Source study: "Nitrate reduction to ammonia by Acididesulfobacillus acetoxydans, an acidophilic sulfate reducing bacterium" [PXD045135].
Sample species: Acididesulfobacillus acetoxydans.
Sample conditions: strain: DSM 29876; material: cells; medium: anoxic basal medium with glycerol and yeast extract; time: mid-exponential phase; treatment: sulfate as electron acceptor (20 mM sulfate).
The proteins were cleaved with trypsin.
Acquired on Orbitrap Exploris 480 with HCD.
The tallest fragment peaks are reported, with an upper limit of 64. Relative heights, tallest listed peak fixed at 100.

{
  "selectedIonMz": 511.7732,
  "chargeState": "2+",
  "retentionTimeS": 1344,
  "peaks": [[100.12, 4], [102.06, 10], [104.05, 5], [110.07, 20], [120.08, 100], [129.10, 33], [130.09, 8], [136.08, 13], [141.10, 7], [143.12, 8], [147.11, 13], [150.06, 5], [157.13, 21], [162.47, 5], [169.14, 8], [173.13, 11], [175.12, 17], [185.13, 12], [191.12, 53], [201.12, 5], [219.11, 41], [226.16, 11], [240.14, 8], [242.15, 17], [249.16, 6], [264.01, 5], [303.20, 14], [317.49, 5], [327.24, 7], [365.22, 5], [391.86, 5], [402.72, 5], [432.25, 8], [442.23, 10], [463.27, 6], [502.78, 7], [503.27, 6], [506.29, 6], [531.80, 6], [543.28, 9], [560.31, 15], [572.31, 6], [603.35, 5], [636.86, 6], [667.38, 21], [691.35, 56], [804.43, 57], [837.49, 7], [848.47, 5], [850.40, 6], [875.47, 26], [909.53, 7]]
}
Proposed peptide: FALMQEGVK
Certainty: 0.99
Other contenders: n/a
Mods: none
Molecular formula: C46H75N11O13S
Precursor mass error: +5.1 ppm
Matched intensity: 64%
Source protein: D-3-phosphoglycerate dehydrogenase (DEACI_0272, A0A8S0XAA9)
Position in protein: 215-223
Precursor neutral mass: 1021.532 Da
Ion assignments:
147.11,y1
303.20,y3
432.25,y4
560.31,y5
691.35,y6
804.43,y7
402.72,y7++
875.47,y8
219.11,b2
129.10,y1-H2O
130.09,y1-NH3
543.28,y5-NH3
191.12,a2
157.13,int AL-CO
185.13,int AL
102.06,Imm-E
104.05,Imm-M
120.08,Imm-F